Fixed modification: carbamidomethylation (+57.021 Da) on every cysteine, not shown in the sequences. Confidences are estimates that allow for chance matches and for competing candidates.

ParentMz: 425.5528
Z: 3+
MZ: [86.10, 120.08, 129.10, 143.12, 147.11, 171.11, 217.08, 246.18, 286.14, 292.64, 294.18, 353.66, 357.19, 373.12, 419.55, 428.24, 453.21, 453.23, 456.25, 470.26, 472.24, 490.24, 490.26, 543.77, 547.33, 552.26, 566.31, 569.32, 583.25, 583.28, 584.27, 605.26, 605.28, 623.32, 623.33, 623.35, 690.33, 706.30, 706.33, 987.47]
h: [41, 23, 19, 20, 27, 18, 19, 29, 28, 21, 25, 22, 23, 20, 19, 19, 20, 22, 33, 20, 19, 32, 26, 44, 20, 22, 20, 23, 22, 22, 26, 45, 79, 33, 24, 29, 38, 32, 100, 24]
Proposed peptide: VAVGELTDEDVK (secure)
Theoretical neutral mass: 1273.6402 Da
Precursor mass error: -2.8 ppm
Bond coverage: 7 of 11
From protein: DNA replication licensing factor MCM2 (MCM2, P49736)
Taxon: Homo sapiens
Measured neutral mass: 1273.637 Da
Fragment ions:
147.11 → y1
246.18 → y2
490.24 → y4
605.28 → y5
706.33 → y6
353.66 → y6++
171.11 → b2
456.25 → b5
569.32 → b6
129.10 → y1-H2O
472.24 → y4-H2O
987.47 → y9-H2O
543.77 → y10-H2O++
143.12 → a2
419.55 → parent-H2O+++
217.08 → internal TD
286.14 → internal VGE
86.10 → L/I immonium

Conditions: Source organism: Homo sapiens. The digestion used trypsin. Mass spectrometer: TripleTOF 5600.